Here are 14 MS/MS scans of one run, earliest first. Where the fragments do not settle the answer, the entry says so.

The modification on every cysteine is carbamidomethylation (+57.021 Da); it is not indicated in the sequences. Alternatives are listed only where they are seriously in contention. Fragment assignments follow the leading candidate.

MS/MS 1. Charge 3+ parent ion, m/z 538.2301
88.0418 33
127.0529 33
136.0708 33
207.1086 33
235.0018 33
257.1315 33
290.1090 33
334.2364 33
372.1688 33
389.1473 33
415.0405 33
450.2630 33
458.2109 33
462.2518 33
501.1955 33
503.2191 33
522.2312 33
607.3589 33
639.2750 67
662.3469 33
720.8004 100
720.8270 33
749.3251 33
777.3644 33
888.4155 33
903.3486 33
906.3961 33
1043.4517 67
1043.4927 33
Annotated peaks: 462.2518: y4+ | 662.3469: y6+ | 777.3644: y7+ | 906.3961: y8+ | 1043.4517: y9+ | 522.2312: y9++ | 639.2750: y11++ | 720.8270: y12++ | 749.3251: y13++
Proposed sequence: DGYSFHEDAESLDK - confident, 99%
Molecular formula: C69H97N17O28
From protein: Proline--tRNA ligase (proS, P56124)
Measured neutral mass: 1611.668 Da

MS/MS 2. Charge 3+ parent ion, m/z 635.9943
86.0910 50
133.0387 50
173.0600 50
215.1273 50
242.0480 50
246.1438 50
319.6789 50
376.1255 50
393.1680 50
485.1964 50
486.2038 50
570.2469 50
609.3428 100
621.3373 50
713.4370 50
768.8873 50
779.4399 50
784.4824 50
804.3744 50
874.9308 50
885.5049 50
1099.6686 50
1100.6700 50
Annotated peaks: 713.4370: y6+ | 784.4824: y7+ | 885.5049: y8+ | 1099.6686: y10+ | 1100.6700: y10+ isotope
Proposed sequence: SACSQCITITAPLRAEK - probable, 90%
Molecular formula: C78H136N24O27S2
From protein: 5'-nucleotidase SurE (surE, O25584)
Measured neutral mass: 1904.961 Da

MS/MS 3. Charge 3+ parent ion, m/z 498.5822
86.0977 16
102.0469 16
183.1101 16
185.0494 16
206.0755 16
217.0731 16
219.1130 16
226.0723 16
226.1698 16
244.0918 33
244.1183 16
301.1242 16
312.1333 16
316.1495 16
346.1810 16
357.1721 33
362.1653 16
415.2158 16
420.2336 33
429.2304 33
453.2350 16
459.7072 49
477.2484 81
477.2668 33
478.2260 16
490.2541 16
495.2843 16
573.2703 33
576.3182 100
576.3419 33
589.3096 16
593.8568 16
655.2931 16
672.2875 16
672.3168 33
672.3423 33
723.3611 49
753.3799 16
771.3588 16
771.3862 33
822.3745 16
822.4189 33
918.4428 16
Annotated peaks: 477.2484: y5+ | 576.3182: y6+ | 822.4189: y8+ | 244.0918: b2+ | 357.1721: b3+ | 672.3168: b6+ | 771.3862: b7+ | 655.2931: b6-NH3+ | 753.3799: b7-H2O+ | 316.1495: int. SEV | 346.1810: int. VVM[Oxidation] | 415.2158: int. SEVV | 429.2304: int. ISEV | 86.0977: imm L/I
Proposed sequence: NEISEVVM[Oxidation]VGGSTR - probable, 90%
Molecular formula: C60H104N18O24S
From protein: Chaperone protein DnaK (dnaK, P55994)
Measured neutral mass: 1492.725 Da

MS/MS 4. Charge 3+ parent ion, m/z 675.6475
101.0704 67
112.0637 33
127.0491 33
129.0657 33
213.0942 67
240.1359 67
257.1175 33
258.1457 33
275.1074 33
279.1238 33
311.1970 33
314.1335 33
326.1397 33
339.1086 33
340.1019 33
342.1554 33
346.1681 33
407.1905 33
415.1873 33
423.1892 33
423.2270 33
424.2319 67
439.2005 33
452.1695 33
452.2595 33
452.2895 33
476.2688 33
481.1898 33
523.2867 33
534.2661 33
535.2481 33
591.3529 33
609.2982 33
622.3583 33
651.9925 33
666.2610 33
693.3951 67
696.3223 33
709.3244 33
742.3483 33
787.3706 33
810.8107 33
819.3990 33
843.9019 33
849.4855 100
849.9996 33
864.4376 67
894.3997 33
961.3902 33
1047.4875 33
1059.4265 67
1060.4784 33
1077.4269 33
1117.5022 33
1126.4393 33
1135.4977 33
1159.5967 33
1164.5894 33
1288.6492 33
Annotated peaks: 423.2270: y3+ | 609.2982: y5+ | 696.3223: y6+ | 864.4376: y8+ | 415.1873: b4+ | 961.3902: b9+ | 476.2688: y4-H2O+ | 258.1457: a3+
Proposed sequence: IDGETNTDDLSPASDAFTR - probable, 90%
Molecular formula: C83H129N23O36
From protein: Aconitate hydratase B (acnB, P56418)
Measured neutral mass: 2023.921 Da

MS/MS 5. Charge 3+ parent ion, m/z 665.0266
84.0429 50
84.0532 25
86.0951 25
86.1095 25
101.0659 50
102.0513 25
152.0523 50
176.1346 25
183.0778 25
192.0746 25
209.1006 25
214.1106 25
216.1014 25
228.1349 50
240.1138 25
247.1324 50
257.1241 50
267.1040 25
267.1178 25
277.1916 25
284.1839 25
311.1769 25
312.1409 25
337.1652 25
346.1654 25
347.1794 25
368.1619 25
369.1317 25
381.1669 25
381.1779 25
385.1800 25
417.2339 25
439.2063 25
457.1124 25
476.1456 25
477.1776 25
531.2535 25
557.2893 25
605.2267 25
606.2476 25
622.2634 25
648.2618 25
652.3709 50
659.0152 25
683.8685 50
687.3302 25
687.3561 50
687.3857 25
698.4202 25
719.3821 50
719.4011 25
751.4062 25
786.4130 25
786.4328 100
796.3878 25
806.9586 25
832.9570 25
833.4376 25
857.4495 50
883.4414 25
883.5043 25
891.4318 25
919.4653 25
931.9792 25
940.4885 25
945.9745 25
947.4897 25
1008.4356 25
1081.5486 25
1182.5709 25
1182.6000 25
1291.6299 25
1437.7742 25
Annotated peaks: 531.2535: y4+ | 687.3561: y6+ | 786.4130: y7+ | 857.4495: y8+ | 1081.5486: y10+ | 1182.6000: y11+ | 683.8685: y13++ | 1437.7742: y14+ | 719.3821: y14++ | 832.9570: y16++ | 940.4885: y18++ | 228.1349: b2+ | 931.9792: y18-NH3++ | 311.1769: b3-H2O+ | 659.0152: parent-H2O+++ | 86.0951: imm L/I
Proposed sequence: INTNIAALTSHAVGVQNNR - confident, 99%
Molecular formula: C83H141N29O28
From protein: Flagellin B (flaB, Q07911)
Measured neutral mass: 1992.058 Da

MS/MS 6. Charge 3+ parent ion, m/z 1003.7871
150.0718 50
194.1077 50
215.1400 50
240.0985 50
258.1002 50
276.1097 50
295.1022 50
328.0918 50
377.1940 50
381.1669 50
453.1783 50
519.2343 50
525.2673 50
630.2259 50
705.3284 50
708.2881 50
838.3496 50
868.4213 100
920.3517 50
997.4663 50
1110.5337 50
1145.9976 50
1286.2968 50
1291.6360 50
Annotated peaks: 519.2343: y4+ | 705.3284: y6+ | 868.4213: y7+ | 997.4663: y8+ | 1110.5337: y9+ | 215.1400: a2+
Proposed sequence: ELM[Oxidation]QEEIVHADENSEEIEYVSNEEK - possible, 60%
Measured neutral mass: 3008.339 Da

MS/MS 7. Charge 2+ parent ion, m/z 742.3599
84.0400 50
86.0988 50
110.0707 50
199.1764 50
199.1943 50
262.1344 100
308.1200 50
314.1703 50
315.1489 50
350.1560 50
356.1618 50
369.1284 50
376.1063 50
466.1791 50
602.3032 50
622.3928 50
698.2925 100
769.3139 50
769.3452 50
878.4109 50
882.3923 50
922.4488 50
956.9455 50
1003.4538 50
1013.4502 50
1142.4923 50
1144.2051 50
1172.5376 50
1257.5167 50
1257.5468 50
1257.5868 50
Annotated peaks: 262.1344: y2+ | 698.2925: y6+ | 1013.4502: y9+ | 1142.4923: y10+ | 1257.5167: y11+ | 199.1764: a2+ | 308.1200: int. SGY
Proposed sequence: LIDEMIASGYEDK - probable, 90%
Molecular formula: C64H102N14O24S
From protein: Aconitate hydratase B (acnB, P56418)
Measured neutral mass: 1482.705 Da

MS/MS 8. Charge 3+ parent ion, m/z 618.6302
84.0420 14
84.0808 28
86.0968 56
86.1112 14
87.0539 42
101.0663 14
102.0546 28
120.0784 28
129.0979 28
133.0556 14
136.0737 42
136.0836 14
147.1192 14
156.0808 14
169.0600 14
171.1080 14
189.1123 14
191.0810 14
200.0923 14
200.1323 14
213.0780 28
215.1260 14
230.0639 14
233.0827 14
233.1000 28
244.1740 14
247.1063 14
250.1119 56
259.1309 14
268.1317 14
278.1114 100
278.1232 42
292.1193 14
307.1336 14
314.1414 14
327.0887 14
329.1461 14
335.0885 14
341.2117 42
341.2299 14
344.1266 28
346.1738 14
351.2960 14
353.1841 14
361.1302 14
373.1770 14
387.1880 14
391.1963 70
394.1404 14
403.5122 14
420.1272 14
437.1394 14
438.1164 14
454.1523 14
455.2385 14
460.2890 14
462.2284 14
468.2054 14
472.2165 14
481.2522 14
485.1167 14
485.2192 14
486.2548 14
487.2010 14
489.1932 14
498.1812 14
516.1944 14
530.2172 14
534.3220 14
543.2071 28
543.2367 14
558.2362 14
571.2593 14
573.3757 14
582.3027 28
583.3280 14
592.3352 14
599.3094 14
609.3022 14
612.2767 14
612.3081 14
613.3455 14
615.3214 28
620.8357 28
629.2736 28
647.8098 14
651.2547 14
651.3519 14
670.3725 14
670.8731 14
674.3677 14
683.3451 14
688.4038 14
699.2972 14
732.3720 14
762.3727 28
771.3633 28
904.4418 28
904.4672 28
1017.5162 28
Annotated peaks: 247.1063: y2+ | 278.1114: b2+ | 391.1963: b3+ | 462.2284: b4+ | 609.3022: b5+ | 612.3081: b10++ | 647.8098: b11++ | 683.3451: b12++ | 344.1266: y3-NH3+ | 543.2071: y5-NH3+ | 87.0539: a1+ | 460.2890: int. IAFK | 486.2548: int. KLDE | 487.2010: int. LDEE | 84.0808: imm K-NH3 | 86.0968: imm L/I | 102.0546: imm E | 120.0784: imm F | 136.0737: imm Y
Proposed sequence: NYIAFKLDEEAAQNNN - confident, 98%
Molecular formula: C80H120N22O29
Measured neutral mass: 1852.869 Da

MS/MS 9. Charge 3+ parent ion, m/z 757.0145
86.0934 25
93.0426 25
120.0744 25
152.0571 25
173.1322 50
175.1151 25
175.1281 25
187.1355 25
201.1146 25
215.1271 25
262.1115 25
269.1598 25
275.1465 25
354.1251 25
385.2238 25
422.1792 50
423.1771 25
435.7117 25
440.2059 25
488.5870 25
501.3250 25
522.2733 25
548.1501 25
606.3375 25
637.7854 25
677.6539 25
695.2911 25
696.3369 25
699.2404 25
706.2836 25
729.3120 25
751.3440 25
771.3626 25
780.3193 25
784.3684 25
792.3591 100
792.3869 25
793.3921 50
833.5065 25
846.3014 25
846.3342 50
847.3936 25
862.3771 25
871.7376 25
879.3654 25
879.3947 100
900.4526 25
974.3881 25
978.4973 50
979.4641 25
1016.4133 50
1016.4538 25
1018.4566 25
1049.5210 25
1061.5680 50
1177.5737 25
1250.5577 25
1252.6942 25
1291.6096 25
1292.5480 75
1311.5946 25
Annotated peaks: 792.3591: y6+ | 879.3947: y7+ | 440.2059: y7++ | 1049.5210: y9+ | 699.2404: b6+ | 846.3342: b7+ | 1016.4133: b9+ | 862.3771: y7-NH3+ | 751.3440: parent-NH3+++ | 86.0934: imm L/I
Proposed sequence: NCSHAEFLGFGAVSPNYNER - probable, 90%
Molecular formula: C98H141N29O32S
From protein: NADH-quinone oxidoreductase subunit I (nuoI, O25858)
Measured neutral mass: 2268.022 Da

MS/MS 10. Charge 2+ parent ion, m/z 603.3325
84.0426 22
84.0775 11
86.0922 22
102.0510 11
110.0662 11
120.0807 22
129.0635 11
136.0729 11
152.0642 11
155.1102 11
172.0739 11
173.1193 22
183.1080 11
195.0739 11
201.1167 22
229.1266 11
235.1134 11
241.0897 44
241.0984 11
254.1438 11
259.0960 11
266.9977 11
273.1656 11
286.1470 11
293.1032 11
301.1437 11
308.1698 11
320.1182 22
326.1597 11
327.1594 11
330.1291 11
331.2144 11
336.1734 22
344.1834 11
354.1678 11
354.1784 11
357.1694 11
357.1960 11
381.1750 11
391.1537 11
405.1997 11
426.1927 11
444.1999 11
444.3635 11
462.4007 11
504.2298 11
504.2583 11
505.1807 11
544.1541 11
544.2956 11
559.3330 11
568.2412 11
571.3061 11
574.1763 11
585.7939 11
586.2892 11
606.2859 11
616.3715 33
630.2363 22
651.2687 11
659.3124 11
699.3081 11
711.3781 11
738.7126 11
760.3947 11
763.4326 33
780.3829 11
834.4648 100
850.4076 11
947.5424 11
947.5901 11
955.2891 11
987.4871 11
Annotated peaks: 616.3715: y6+ | 763.4326: y7+ | 834.4648: y8+ | 947.5424: y9+ | 172.0739: b2+ | 241.0897: b3-H2O+ | 354.1784: b4-H2O+ | 426.1927: b5-NH3+ | 120.0807: imm F
Proposed sequence: GNSIAFGDIAIK - probable, 90%
Molecular formula: C54H88N14O17
From protein: Large ribosomal subunit protein uL16 (rplP, P56041)
Measured neutral mass: 1204.650 Da

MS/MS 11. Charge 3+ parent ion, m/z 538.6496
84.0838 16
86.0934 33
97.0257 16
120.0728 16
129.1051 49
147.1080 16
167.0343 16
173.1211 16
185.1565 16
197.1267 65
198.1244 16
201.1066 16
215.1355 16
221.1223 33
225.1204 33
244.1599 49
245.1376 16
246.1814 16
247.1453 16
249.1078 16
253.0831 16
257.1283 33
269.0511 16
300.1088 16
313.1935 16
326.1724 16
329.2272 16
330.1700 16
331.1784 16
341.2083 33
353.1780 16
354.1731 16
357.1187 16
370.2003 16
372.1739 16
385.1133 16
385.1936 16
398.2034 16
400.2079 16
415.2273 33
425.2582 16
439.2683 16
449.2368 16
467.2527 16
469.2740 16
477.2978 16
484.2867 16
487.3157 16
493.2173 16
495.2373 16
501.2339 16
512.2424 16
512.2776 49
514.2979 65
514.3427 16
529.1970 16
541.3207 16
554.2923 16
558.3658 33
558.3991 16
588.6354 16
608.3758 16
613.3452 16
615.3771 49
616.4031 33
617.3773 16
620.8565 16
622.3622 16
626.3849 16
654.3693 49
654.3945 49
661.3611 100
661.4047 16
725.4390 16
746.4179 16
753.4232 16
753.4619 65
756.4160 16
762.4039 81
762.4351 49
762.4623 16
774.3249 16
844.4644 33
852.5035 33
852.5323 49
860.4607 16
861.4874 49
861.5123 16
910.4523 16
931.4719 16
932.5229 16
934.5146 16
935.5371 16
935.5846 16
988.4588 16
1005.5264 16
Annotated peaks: 415.2273: y4+ | 514.2979: y5+ | 661.3611: y6+ | 762.4039: y7+ | 861.4874: y8+ | 654.3945: b6+ | 753.4619: b7+ | 852.5323: b8+ | 398.2034: y4-NH3+ | 844.4644: y8-NH3+ | 626.3849: a6+ | 326.1724: int. PDL
Proposed sequence: KLSPDLVVTFVGNPK - probable, 90%
Molecular formula: C75H124N18O21
Measured neutral mass: 1612.927 Da

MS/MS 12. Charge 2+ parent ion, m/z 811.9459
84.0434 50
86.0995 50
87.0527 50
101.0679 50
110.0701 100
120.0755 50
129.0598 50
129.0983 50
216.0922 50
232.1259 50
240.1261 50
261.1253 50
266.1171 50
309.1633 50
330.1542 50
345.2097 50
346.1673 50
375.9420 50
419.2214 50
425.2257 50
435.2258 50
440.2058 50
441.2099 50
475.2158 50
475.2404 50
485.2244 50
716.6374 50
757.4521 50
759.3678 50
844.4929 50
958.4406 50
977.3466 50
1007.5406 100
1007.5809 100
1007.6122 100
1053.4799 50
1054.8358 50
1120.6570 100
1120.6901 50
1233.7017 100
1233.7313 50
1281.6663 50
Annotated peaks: 757.4521: y7+ | 844.4929: y8+ | 1007.5406: y9+ | 1120.6570: y10+ | 1233.7313: y11+ | 84.0434: imm E-H2O
Proposed sequence: SSSQLLYSEIIVAGR - probable, 90%
Molecular formula: C71H119N19O24
From protein: Urease accessory protein UreH (ureH, Q09067)
Measured neutral mass: 1621.877 Da

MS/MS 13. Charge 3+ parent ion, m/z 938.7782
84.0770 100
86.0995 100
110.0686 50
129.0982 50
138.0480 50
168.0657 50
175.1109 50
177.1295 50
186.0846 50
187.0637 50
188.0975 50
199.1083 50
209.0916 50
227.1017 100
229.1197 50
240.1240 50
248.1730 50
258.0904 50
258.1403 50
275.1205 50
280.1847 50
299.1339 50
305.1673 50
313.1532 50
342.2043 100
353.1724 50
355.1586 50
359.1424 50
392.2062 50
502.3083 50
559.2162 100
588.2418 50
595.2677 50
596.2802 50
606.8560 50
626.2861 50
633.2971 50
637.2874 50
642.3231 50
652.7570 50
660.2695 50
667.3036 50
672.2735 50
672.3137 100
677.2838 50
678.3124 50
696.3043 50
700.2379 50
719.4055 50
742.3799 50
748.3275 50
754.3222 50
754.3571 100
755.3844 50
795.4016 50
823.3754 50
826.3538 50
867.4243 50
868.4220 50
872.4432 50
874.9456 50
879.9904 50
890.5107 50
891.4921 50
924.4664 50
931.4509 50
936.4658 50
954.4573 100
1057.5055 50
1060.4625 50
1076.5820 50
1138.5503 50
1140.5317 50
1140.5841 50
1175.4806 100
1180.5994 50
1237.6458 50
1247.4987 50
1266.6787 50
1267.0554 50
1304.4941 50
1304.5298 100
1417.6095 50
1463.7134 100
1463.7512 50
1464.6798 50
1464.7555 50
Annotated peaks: 392.2062: y4+ | 626.2861: y6+ | 754.3571: y8+ | 867.4243: y9+ | 954.4573: y10+ | 1140.5841: y12+ | 559.2162: b5+ | 1175.4806: b10+ | 588.2418: b10++ | 1304.4941: b11+ | 652.7570: b11++ | 1417.6095: b12+ | 188.0975: y4-NH3++ | 936.4658: y10-H2O+ | 86.0995: imm L/I | 110.0686: imm H | 868.4220: y9+ isotope
Proposed sequence: CGGHFIQMEDEISGISVSLGASM[Oxidation]SGTK - probable, 90%
Molecular formula: C116H188N32O43S3
Measured neutral mass: 2813.313 Da

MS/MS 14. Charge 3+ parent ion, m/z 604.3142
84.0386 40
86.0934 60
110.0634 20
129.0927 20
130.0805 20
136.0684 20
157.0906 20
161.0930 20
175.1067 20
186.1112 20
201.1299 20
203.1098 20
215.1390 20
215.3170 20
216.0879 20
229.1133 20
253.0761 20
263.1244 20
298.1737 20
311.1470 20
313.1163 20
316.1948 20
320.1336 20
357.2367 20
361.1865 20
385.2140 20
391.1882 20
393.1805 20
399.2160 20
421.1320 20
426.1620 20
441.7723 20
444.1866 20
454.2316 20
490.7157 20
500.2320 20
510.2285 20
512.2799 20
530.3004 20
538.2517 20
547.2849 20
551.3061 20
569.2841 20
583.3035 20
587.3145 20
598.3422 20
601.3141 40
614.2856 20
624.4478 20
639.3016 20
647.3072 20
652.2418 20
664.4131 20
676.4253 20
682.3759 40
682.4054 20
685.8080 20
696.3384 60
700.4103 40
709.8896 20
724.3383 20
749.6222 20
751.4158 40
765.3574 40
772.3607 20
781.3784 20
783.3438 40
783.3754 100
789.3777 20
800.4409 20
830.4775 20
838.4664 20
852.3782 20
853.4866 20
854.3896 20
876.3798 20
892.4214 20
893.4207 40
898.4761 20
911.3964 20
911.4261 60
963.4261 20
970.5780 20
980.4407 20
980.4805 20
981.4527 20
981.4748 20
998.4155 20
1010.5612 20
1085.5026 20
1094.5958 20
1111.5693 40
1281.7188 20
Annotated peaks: 391.1882: y3+ | 538.2517: y4+ | 639.3016: y5+ | 696.3384: y6+ | 783.3754: y7+ | 911.4261: y8+ | 587.3145: b6+ | 311.1470: y5-H2O++ | 765.3574: y7-H2O+ | 893.4207: y8-H2O+ | 980.4407: y9-H2O+ | 490.7157: y9-H2O++ | 298.1737: b3-H2O+ | 512.2799: b5-H2O+ | 569.2841: b6-H2O+ | 682.3759: b7-H2O+ | 1010.5612: b10-H2O+ | 175.1067: a2+ | 393.1805: int. SGTF | 86.0934: imm L/I | 981.4527: y9-H2O+ isotope
Proposed sequence: TTLVDGLLSQSGTFSER - probable, 90%
Molecular formula: C77H127N21O29
From protein: Large ribosomal subunit assembly factor BipA (bipA, O25225)
Measured neutral mass: 1809.921 Da

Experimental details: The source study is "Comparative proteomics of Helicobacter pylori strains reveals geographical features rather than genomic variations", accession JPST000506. Recorded for this sample: organism: Helicobacter pylori. Digested with trypsin.